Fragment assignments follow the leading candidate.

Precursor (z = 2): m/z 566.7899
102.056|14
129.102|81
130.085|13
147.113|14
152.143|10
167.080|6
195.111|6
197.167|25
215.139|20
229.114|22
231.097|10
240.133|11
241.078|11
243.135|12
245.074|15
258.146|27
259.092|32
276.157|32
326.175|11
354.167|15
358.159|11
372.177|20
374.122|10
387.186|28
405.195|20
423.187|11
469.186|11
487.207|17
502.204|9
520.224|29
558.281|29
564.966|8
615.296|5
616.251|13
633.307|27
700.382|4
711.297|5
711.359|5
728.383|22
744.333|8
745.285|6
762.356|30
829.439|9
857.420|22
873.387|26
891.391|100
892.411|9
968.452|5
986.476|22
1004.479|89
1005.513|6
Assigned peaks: [(147.113, "y1"), (276.157, "y2"), (405.195, "y3"), (633.307, "y5"), (762.356, "y6"), (1004.479, "y8"), (258.146, "b2"), (728.383, "b6"), (857.420, "b7"), (986.476, "b8"), (129.102, "y1-H2O"), (130.085, "y1-NH3"), (387.186, "y3-H2O"), (615.296, "y5-H2O"), (744.333, "y6-H2O"), (240.133, "b2-H2O"), (711.359, "b6-NH3"), (968.452, "b8-H2O"), (558.281, "p-NH3(2+)"), (215.139, "int(EI-CO)"), (231.097, "int(EE-CO)"), (243.135, "int(EI)"), (259.092, "int(EE)"), (354.167, "int(EIE-H2O)"), (358.159, "int(EEV)"), (372.177, "int(EIE)"), (487.207, "int(EEVE)"), (102.056, "imm(E)")]
Putative peptide: KEIEEVEEK (confidence 0.50); KELEEVEEK (confidence 0.50)
Mass alone cannot separate the I and L versions.
Observed mass: 1131.565 Da

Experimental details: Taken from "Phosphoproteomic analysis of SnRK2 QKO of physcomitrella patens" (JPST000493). Phosphopeptide analysis by LC-MS/MS on a TripleTOF 5600; identification with Mascot and label-free quantification with Skyline. Recorded for this sample: organism: Physcomitrella patens. Cleavage enzyme: trypsin. For these measurements the instrument was TripleTOF 5600.